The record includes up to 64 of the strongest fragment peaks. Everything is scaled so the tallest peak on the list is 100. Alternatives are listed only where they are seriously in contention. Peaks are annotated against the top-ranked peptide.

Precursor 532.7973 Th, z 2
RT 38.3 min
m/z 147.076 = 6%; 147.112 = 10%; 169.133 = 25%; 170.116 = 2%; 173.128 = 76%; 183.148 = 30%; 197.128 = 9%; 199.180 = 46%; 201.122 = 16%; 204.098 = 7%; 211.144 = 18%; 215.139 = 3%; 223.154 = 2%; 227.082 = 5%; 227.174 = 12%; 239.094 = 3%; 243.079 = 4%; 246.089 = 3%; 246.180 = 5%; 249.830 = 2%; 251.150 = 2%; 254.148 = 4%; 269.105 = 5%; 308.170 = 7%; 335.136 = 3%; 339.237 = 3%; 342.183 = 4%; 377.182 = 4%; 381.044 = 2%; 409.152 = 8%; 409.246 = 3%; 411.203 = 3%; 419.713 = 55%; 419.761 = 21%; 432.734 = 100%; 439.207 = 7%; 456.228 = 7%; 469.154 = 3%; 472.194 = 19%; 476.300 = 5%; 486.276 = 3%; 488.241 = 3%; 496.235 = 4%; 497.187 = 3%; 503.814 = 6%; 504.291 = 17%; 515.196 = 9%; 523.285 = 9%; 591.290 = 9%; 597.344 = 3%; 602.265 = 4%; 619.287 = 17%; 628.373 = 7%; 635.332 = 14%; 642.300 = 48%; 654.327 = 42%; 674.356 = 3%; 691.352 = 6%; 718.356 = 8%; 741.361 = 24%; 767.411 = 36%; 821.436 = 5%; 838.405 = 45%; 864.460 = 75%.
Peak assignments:
147.112	y1+
173.128	a2+
201.122	b2+
246.180	y2+
342.183	PLM internal
377.182	NYV internal
409.152	MNY internal
409.246	y3+
432.734	y7++
456.228	PLMN internal
523.285	y4+
619.287	PLMNY internal
654.327	y5+
718.356	PLMNYV internal
767.411	y6+
864.460	y7+
Call: TVPLMNYVK - probable, 90%
Modified residues: none; Molecular formula: C49H81N11O13S; Precursor mass error: +6.0 ppm; Matched intensity: 44%; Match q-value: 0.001; Observed mass: 1063.580 Da

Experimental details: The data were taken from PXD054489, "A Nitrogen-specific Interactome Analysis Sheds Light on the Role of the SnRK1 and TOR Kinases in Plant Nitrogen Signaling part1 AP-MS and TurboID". The specimen is from Arabidopsis thaliana. Sample details: strain: PSB-D cell culture; material: cell suspension culture cells. The enzyme used for digestion was trypsin. Acquisition was done on Q Exactive.